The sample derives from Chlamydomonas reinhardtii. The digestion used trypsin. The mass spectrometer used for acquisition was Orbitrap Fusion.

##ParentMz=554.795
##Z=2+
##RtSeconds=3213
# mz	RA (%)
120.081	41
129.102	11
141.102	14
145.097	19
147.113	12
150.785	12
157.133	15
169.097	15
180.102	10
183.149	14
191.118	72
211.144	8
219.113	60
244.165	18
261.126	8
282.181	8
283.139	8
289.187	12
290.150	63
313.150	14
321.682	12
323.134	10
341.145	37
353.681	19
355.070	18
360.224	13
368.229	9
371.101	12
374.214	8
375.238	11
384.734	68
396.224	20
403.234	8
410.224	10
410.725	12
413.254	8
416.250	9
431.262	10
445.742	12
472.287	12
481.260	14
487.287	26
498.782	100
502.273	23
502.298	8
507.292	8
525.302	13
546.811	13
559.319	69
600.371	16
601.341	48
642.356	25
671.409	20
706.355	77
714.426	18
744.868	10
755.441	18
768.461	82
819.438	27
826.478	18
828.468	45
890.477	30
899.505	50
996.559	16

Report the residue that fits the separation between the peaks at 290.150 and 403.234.
Peak-to-peak difference 113.084; matches leucine or isoleucine (L/I), residue mass 113.084.

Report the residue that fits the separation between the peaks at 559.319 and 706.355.
With a residue mass of 147.035, methionine (M) with oxidation matches the gap of 147.036.

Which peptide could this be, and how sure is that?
{"FAALM(ox)GAAAAAK": "99%"}

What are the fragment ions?
120.081 F immonium, 129.102 y1-H2O+, 147.113 y1+, 191.118 a2+, 219.113 b2+, 289.187 y3+, 290.150 b3+, 321.682 y8-CH4SO++, 353.681 y8++, 360.224 y4+, 375.238 a4+, 403.234 b4+, 410.224 y9++, 431.262 y5+, 445.742 y10++, 481.260 y11++, 502.298 y6+, 559.319 y7+, 642.356 y8-CH4SO+, 706.355 y8+, 755.441 y9-CH4SO+, 819.438 y9+, 826.478 y10-CH4SO+, 890.477 y10+